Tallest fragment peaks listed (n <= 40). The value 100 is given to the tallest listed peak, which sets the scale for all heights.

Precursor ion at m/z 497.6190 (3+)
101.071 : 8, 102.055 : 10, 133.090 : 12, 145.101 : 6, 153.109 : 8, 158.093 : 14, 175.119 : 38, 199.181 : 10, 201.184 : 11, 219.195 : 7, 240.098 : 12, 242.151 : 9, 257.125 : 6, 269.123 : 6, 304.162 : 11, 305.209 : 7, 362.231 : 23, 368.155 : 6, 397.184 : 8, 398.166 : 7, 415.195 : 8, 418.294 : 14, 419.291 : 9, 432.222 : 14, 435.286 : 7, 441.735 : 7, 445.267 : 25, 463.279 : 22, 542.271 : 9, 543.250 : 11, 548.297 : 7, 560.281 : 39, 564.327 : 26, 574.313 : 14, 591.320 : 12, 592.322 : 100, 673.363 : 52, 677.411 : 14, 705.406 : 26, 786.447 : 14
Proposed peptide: (itraq8)-GTELLLQQER 99%
PTMs: an iTRAQ 8-plex tag on the N-terminus
Mass error: -3.7 ppm
Intensity explained: 78%
Backbone bonds with an ion: 9 of 9
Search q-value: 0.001
From protein: Leucyl-cystinyl aminopeptidase (Lnpep, P97629)
Assignments:
101.071 : 8 Q immonium, 102.055 : 10 E immonium, 133.090 : 12 none, 145.101 : 6 none, 153.109 : 8 none, 158.093 : 14 y(1)-NH3, 175.119 : 38 y(1), 199.181 : 10 none, 201.184 : 11 none, 219.195 : 7 none, 240.098 : 12 none, 242.151 : 9 internal-LQ, 257.125 : 6 internal-QQ, 269.123 : 6 none, 304.162 : 11 y(2), 305.209 : 7 whole tag, 362.231 : 23 b(1), 368.155 : 6 none, 397.184 : 8 none, 398.166 : 7 none, 415.195 : 8 y(3)-NH3, 418.294 : 14 none, 419.291 : 9 none, 432.222 : 14 y(3), 435.286 : 7 a(2), 441.735 : 7 none, 445.267 : 25 b(2)-H2O, 463.279 : 22 b(2), 542.271 : 9 y(4)-H2O, 543.250 : 11 y(4)-NH3, 548.297 : 7 none, 560.281 : 39 y(4), 564.327 : 26 a(3), 574.313 : 14 b(3)-H2O, 591.320 : 12 none, 592.322 : 100 b(3), 673.363 : 52 y(5), 677.411 : 14 a(4), 705.406 : 26 b(4), 786.447 : 14 y(6)

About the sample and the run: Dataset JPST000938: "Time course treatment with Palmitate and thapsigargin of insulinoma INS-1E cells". Species sampled: Rattus rattus. Sample conditions: material: INS-1E insulinoma cells; strain: INS-1E. The protease used was trypsin. Instrument = LTQ Orbitrap Velos; fragmentation = HCD.